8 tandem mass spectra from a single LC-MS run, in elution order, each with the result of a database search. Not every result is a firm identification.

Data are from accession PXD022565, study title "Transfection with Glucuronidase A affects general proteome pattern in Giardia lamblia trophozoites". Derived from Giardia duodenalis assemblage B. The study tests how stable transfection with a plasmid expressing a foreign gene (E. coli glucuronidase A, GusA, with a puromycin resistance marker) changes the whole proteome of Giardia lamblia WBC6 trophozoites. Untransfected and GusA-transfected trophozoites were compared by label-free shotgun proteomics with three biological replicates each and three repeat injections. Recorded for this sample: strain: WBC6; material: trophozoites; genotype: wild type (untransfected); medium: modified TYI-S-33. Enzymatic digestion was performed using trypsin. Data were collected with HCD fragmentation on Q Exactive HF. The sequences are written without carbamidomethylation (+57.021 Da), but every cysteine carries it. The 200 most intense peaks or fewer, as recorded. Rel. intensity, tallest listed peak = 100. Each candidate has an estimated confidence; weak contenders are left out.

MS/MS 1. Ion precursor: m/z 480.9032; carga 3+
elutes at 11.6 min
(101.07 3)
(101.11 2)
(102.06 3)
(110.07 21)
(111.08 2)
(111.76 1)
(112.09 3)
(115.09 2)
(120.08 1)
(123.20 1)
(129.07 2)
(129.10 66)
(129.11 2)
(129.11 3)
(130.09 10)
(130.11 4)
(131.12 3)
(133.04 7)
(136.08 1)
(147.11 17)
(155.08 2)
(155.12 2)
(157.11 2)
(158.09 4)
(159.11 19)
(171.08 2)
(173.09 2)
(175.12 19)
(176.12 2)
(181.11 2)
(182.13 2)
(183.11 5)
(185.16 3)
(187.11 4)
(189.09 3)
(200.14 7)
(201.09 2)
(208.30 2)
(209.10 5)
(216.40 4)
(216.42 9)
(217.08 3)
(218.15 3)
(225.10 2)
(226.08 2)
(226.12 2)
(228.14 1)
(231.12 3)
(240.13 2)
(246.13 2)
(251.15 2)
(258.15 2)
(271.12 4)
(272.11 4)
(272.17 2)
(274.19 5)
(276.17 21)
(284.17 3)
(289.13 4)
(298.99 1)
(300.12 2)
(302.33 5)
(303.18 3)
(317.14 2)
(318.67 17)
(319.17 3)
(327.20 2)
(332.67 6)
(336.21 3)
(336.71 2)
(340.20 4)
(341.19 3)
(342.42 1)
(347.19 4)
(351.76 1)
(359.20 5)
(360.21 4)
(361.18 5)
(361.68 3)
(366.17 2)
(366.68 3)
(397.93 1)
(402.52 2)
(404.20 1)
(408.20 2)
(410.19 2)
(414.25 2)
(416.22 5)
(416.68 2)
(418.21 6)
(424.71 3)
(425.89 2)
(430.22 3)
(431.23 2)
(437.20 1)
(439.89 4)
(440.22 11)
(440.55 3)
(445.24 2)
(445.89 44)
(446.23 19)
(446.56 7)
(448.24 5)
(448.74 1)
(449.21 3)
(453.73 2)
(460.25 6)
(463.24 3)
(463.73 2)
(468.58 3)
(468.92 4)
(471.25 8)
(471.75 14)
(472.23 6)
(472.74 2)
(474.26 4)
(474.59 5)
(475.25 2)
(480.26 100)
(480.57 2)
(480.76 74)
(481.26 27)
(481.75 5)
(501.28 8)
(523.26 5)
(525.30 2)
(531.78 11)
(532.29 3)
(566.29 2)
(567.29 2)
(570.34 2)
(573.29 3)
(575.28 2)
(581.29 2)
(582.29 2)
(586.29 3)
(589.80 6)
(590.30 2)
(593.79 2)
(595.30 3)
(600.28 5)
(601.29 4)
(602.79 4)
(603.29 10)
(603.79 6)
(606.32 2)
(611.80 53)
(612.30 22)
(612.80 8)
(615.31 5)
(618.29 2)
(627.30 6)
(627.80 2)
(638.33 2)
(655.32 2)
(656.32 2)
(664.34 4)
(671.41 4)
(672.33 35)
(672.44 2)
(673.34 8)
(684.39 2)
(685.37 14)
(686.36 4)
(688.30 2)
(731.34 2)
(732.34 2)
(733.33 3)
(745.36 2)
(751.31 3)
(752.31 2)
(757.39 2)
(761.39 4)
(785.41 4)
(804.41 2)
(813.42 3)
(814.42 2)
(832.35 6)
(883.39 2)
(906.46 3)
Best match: not identified

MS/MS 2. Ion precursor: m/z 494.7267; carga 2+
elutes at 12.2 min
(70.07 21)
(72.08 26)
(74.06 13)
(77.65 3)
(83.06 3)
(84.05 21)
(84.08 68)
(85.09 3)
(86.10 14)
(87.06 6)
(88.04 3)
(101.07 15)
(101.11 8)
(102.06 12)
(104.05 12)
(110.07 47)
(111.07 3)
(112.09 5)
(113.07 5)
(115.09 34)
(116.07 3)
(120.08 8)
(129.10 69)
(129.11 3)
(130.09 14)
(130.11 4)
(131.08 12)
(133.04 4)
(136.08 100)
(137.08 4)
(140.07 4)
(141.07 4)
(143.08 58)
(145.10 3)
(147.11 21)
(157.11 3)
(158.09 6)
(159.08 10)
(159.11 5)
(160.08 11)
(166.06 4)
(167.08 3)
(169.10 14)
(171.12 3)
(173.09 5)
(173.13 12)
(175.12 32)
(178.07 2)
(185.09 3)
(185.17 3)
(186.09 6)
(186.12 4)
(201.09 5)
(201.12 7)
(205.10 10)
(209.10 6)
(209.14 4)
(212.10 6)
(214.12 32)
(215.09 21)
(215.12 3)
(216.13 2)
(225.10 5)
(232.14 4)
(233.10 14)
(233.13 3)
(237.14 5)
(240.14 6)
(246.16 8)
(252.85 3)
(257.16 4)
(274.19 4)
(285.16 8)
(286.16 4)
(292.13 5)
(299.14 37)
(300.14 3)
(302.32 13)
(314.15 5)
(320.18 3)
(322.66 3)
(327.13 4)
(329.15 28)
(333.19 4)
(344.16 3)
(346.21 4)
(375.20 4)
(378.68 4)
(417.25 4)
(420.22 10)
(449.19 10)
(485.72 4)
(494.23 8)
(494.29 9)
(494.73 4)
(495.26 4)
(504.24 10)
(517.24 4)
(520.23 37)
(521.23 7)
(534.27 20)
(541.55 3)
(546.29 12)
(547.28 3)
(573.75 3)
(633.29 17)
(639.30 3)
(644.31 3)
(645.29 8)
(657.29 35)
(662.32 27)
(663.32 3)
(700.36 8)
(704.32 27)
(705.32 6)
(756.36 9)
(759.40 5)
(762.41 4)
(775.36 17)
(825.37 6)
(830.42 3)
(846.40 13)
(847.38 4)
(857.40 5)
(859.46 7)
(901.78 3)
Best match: YYQNSTGR
Conf.: secure, 98%
Fragment annotation: imm T (74.06) | imm Q-NH3 (84.05) | imm N (87.06) | imm Q (101.07) | imm R-NH3 (112.09) | imm R (129.11) | imm Y (136.08) | imm Y isotope (137.08) | y1-H2O (157.11) | y1-NH3 (158.09) | y1 (175.12) | y2-NH3 (215.12) | y2 (232.14) | a2 (299.14) | a2 isotope (300.14) | y6-H2O++ (322.66) | b2 (327.13) | y3 (333.19) | y4 (420.22) | precursor-H2O++ (485.72) | precursor++ (494.73) | y5-NH3 (517.24) | y5 (534.27) | y6-H2O (644.31) | y6-NH3 (645.29) | y6 (662.32) | y6 isotope (663.32) | y7 (825.37)
Likely interfering peptide: AAAAAEEEAR/2 at m/z 494.74, with b2 (143.08) | b3 (214.12) | y2 (246.16) | b4 (285.16) | y3 (375.20) | y4 (504.24) | y5 (633.29) | y6 (704.32) | y7 (775.36) | y8 (846.40)

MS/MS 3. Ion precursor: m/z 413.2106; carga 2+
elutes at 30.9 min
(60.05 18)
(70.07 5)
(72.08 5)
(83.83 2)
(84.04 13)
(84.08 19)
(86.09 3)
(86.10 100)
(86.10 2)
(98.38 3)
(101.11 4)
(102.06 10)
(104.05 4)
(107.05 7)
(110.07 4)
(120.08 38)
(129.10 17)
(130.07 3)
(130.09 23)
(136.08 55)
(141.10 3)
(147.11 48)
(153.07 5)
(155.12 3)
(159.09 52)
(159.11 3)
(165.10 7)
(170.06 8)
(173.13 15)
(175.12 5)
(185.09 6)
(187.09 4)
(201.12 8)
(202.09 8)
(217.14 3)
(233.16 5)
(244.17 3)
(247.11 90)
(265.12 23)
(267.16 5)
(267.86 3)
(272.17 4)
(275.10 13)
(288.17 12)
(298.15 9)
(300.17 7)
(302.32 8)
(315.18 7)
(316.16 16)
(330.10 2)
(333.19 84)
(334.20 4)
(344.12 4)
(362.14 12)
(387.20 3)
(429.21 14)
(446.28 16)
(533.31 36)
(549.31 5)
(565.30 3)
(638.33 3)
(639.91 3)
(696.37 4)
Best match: EYSLASR
Conf.: favoured, 80%
Fragment annotation: imm S (60.05) | imm E-H2O (84.04) | imm L/I (86.10) | a1 (102.06) | imm Y (136.08) | internal-SL-CO (173.13) | y1 (175.12) | internal-SL (201.12) | a2 (265.12) | y5++ (267.16) | b2-H2O (275.10) | y3-H2O (315.18) | y3-NH3 (316.16) | y3 (333.19) | y3 isotope (334.20) | b3-H2O (362.14) | y4 (446.28) | y5 (533.31) | y6 (696.37)

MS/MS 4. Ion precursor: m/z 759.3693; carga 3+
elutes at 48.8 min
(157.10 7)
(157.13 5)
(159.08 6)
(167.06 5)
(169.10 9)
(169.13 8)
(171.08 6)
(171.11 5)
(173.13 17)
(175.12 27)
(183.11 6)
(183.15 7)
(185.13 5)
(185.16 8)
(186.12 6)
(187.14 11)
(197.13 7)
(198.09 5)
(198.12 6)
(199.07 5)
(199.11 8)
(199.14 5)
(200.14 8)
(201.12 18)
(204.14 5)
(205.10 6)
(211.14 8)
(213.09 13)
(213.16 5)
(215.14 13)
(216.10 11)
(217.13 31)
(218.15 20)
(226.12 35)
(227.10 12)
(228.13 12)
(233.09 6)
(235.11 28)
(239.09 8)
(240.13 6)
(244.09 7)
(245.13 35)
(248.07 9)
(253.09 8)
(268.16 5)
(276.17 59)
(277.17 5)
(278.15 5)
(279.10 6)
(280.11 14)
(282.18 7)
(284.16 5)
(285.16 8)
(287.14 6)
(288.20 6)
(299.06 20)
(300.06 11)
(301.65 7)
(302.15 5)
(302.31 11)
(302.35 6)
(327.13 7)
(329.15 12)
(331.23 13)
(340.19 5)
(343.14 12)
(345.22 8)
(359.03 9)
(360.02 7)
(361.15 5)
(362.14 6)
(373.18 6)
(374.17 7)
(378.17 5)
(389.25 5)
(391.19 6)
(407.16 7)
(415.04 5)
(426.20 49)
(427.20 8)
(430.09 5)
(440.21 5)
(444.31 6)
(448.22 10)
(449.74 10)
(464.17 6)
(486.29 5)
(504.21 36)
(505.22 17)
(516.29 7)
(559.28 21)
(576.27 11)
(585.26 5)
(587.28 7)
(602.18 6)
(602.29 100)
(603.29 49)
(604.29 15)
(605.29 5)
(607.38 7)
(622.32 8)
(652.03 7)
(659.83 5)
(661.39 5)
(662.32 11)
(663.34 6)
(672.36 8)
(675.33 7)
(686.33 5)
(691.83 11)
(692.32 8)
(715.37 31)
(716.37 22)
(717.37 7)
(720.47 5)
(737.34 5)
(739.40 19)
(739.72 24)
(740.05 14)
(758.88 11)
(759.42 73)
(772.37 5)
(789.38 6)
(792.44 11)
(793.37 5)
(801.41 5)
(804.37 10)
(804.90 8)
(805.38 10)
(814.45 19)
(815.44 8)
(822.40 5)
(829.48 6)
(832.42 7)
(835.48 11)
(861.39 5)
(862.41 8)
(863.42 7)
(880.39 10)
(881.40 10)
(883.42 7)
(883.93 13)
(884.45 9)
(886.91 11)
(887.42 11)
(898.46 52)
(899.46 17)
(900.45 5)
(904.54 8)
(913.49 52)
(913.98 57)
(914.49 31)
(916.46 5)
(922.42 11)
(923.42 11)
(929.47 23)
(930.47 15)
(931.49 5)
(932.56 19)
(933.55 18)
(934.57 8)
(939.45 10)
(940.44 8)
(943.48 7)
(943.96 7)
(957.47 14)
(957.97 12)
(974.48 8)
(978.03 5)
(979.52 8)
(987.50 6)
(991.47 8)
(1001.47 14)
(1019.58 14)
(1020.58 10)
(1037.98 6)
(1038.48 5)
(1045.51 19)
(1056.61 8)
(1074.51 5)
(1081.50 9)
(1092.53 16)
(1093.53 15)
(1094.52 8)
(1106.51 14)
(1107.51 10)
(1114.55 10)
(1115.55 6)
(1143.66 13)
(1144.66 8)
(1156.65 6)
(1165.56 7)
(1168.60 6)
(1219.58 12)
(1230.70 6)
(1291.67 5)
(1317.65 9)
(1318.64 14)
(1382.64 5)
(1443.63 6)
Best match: no reliable match

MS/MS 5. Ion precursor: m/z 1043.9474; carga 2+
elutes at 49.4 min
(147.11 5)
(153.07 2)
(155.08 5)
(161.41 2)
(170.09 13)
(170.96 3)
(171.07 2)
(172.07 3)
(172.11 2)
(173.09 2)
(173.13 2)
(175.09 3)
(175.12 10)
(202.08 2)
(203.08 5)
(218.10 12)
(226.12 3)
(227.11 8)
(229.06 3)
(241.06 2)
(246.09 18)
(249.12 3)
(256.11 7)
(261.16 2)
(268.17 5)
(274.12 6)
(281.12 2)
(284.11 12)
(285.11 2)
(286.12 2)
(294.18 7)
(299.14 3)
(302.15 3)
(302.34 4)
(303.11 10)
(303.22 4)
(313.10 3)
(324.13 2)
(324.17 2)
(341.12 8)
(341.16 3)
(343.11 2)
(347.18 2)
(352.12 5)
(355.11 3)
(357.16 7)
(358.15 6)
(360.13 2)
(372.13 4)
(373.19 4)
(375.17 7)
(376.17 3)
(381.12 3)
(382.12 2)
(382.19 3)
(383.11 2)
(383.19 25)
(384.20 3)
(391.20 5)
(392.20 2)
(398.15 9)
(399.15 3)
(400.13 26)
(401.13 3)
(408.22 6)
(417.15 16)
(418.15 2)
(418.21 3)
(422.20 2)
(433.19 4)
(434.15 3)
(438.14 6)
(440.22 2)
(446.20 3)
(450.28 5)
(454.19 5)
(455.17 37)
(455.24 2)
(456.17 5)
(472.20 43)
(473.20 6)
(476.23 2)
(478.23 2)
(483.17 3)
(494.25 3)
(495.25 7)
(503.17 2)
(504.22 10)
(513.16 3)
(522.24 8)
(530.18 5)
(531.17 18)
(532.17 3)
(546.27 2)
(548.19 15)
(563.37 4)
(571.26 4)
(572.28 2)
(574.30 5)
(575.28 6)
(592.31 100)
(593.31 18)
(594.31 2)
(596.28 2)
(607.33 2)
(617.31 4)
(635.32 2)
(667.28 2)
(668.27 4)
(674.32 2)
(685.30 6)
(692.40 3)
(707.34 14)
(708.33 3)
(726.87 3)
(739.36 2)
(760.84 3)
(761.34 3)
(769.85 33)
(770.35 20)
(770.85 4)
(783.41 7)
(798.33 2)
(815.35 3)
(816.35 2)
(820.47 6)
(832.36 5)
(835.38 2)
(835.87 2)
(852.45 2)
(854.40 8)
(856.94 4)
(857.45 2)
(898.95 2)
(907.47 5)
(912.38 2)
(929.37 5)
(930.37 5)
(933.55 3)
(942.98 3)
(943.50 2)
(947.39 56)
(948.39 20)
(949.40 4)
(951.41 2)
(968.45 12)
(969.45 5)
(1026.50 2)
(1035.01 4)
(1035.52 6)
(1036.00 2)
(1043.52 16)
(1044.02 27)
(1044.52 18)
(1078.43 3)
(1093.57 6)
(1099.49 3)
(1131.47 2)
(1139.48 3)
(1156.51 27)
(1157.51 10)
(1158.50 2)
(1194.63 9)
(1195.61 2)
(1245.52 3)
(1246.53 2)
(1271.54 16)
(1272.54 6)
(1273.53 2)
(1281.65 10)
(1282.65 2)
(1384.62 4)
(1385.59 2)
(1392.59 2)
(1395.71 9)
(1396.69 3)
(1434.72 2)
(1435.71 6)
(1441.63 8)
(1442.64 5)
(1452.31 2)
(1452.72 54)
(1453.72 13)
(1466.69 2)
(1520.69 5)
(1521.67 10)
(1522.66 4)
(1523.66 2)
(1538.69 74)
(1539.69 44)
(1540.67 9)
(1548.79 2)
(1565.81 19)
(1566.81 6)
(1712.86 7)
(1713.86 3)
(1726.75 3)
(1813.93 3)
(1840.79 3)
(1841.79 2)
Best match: unidentified
Some peaks fit a peptide that may have been co-isolated: NMGGGMPGLDGMNFDPSNFK/2 at m/z 1043.45, with y1 (147.11) | b2 (246.09) | y2 (294.18) | b3 (303.11) | b4 (360.13) | y3 (408.22) | b5 (417.15) | y4 (495.25) | b6 (548.19) | y5 (592.31) | y6 (707.34) | b9 (815.35) | y7 (854.40) | y8 (968.45) | y9 (1099.49) | y10 (1156.51) | y11 (1271.54) | y12 (1384.62) | y14 (1538.69) | y16 (1726.75)

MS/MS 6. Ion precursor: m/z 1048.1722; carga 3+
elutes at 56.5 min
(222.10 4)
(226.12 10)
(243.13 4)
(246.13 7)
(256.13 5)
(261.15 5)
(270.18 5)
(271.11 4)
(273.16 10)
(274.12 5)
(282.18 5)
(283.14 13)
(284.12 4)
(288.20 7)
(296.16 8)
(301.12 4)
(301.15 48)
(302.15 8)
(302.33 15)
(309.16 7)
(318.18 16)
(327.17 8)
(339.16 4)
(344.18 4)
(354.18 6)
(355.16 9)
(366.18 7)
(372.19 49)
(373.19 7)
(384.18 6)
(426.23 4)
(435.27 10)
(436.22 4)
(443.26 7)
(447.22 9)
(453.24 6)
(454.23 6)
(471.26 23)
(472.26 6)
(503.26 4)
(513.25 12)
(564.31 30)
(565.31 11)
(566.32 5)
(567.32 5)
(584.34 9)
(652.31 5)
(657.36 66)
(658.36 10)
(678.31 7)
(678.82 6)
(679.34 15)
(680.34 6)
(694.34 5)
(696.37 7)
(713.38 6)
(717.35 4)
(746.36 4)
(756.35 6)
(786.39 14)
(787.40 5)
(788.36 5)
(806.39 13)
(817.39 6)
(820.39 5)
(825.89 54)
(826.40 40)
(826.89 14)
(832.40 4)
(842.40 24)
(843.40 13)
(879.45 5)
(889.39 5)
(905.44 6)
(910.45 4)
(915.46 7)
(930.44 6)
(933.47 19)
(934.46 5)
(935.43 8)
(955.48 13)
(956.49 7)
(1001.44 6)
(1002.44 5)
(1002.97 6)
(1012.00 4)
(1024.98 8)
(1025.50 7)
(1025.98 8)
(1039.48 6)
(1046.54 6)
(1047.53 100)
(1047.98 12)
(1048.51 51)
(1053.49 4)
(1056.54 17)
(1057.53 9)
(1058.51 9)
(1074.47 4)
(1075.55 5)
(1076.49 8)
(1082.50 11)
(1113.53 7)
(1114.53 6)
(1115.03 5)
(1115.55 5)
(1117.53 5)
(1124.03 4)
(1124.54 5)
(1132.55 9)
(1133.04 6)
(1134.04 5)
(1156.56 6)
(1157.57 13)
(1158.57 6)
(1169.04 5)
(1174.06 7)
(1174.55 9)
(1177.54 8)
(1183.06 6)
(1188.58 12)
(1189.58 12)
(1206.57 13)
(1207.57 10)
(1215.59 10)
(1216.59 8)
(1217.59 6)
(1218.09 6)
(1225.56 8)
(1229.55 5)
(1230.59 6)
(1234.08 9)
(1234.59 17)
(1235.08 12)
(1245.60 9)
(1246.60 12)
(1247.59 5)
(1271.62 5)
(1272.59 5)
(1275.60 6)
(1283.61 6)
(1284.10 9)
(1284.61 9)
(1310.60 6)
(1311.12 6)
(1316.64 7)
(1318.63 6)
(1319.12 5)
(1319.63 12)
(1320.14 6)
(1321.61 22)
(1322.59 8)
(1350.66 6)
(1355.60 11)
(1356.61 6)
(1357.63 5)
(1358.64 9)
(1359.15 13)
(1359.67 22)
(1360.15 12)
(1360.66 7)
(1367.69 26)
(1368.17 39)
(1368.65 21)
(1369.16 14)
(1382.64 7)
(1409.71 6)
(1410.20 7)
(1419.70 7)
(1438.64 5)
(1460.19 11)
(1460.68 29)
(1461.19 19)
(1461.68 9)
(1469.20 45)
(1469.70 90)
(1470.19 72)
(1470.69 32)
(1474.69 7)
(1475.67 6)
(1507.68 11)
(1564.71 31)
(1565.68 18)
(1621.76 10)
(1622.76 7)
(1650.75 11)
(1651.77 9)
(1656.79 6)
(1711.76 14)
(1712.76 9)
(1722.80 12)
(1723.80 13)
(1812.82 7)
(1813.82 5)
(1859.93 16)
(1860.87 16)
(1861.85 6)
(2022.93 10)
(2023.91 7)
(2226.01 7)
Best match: no reliable match

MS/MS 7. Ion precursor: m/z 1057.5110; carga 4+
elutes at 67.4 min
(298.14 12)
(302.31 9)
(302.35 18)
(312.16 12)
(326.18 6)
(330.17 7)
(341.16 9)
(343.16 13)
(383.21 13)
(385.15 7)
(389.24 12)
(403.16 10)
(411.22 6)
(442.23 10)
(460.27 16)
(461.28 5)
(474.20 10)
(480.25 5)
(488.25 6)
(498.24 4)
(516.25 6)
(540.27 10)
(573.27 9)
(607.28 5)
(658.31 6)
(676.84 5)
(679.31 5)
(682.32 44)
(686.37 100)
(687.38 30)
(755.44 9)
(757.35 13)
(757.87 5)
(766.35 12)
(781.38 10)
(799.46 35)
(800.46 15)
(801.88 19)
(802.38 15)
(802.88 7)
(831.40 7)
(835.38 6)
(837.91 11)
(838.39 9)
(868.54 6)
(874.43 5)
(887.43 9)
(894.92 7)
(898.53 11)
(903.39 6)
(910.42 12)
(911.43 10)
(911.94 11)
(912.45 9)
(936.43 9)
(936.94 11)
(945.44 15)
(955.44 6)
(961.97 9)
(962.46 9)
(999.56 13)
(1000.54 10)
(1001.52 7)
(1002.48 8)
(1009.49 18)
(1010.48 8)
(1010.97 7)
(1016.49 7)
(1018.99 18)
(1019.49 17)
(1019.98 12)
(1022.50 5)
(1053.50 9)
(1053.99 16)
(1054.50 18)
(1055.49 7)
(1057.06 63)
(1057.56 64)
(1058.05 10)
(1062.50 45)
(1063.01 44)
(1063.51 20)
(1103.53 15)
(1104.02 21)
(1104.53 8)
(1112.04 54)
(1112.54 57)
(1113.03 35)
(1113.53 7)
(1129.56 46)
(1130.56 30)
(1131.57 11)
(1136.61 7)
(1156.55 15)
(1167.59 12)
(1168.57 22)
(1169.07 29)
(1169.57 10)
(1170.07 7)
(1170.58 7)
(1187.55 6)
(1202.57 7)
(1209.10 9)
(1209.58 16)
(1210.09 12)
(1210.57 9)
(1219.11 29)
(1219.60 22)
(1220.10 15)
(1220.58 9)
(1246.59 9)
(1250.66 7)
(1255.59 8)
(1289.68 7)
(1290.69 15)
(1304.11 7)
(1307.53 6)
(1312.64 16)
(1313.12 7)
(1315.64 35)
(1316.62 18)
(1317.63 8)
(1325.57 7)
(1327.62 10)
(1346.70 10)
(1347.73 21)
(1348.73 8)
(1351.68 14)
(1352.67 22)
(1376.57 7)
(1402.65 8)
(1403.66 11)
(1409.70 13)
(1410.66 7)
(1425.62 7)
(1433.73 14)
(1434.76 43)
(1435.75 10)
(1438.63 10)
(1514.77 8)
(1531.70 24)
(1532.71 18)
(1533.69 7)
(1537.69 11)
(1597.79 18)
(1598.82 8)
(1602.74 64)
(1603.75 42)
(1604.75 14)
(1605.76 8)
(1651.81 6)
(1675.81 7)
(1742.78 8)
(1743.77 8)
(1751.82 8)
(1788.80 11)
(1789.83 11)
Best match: not identified

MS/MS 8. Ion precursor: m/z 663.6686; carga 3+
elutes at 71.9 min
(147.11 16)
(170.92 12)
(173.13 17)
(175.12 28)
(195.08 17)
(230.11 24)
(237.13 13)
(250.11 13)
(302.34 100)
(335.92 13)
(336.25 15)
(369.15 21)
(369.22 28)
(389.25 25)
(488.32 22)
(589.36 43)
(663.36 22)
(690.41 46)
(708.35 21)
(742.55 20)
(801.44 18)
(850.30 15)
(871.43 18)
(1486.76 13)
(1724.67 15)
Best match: KETFTTYADNQTTVTIR
Conf.: probable, 90%
Fragment annotation: y1 (175.12) | y3 (389.25) | y4 (488.32) | y5 (589.36) | y6 (690.41) | b6 (708.35) | y7-NH3 (801.44) | b7 (871.43)